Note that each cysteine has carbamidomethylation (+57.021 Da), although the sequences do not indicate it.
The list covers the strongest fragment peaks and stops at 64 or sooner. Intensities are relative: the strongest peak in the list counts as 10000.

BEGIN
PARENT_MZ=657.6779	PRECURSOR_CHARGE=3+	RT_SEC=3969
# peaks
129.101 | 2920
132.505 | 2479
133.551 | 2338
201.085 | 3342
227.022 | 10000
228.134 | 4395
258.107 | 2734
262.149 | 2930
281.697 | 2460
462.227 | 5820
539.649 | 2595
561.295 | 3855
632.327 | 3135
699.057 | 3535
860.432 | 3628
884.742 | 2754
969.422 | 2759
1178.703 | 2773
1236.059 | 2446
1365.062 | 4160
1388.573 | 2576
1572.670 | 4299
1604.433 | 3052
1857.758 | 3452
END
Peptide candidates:
1) EAVQVLEQLTNNAVAESR [fairly confident]
Molecular formula: C82H139N25O31; Precursor error: +2.5 ppm; Explained intensity: 23%; Backbone bonds with an ion: 5 of 17; Protein match: Intraflagellar transport protein 122 homolog (IFT122, Q9HBG6); Protein positions: 893-910; Species: Homo sapiens; Observed mass: 1970.012 Da; Residues whose order the peaks leave open: E1-A2, V3-N12, A15-E16, S17-R18
Fragment ions: 201.085 [b2], 262.149 [y2], 462.227 [y4], 561.295 [y5], 632.327 [y6]

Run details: The sample is from Homo sapiens. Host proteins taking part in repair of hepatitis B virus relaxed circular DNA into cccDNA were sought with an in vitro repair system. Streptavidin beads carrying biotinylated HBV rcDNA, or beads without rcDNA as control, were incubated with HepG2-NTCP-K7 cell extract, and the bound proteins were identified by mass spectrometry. Sample details: strain: HepG2-NTCP-K7; material: cell extract; time: 5 min; extract: streptavidin bead pull-down, urea elution. Proteins were subjected to digestion with trypsin. The measurements used Orbitrap Exploris 480 as the mass spectrometer and HCD for fragmentation.